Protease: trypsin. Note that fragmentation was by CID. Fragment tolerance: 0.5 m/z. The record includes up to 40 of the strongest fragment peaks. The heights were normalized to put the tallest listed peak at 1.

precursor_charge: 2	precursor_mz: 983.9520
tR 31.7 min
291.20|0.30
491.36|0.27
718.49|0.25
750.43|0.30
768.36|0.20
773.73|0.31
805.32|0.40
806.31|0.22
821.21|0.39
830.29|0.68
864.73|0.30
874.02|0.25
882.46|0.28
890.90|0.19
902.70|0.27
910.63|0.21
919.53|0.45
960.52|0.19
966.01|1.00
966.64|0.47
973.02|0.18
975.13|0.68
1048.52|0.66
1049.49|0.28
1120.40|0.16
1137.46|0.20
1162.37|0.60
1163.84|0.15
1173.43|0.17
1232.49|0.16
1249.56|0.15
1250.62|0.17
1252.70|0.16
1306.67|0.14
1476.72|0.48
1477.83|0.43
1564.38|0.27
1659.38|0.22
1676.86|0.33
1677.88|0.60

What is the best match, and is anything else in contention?
- DADVADKDFANSGGLSISGQ | firm

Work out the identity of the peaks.
y3 at 291.20, y5 at 491.36, y8 at 718.49, y9 at 805.32, y9 iso1 at 806.31, b8 at 830.29, y18(2+) at 890.90, y10 at 919.53, b9-NH3 at 960.52, precursor-H2O(2+) at 975.13, b10 at 1048.52, b10 iso1 at 1049.49, y12 at 1137.46, b12-NH3 at 1232.49, b12 at 1249.56, y13 at 1252.70, b13 at 1306.67, b15 at 1476.72, b15 iso1 at 1477.83, b17 at 1676.86

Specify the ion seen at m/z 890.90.
The peak at m/z 890.90 is assigned to y18(2+), which represents the last 18 residues (DVADKDFANSGGLSISGQ), charge 2+.

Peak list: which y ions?
y3, y5, y8, y9, y10, y12, y13 and y18.

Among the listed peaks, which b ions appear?
b8, b10, b12, b13, b15 and b17.

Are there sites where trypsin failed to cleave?
Missed sites: 1, after K7.